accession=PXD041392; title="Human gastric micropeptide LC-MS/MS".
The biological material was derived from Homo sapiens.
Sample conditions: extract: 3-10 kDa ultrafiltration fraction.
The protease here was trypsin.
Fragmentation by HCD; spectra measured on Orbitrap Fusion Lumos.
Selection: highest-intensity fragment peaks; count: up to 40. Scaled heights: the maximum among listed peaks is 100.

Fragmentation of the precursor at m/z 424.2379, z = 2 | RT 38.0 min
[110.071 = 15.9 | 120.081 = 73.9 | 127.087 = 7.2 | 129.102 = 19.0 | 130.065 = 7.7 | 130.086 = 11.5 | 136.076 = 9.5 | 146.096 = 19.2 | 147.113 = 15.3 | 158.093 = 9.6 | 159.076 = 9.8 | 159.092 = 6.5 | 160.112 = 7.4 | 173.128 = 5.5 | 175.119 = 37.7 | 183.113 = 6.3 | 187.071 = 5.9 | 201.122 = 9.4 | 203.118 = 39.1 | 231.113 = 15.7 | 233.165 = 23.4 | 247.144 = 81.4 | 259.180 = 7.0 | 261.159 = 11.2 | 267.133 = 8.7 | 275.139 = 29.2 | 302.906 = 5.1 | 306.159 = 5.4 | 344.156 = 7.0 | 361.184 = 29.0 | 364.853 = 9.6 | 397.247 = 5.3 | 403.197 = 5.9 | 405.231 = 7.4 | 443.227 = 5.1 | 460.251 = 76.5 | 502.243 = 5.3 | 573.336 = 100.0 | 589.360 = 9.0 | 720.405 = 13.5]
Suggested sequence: (+26)-TFLVGER (85%)
Precursor error: +1.5 ppm
Explained intensity: 66%
Order not shown by the fragments: G5-E6
Fragment matches: 120.08 = immonium F, 158.09 = y1-17, 159.08 = int GE-28, 175.12 = y1, 187.07 = int GE, 233.17 = int FL-28, 247.14 = a2, 261.16 = int FL, 275.14 = b2, 344.16 = y3-17, 361.18 = y3, 443.23 = y4-17, 460.25 = y4, 573.34 = y5, 720.41 = y6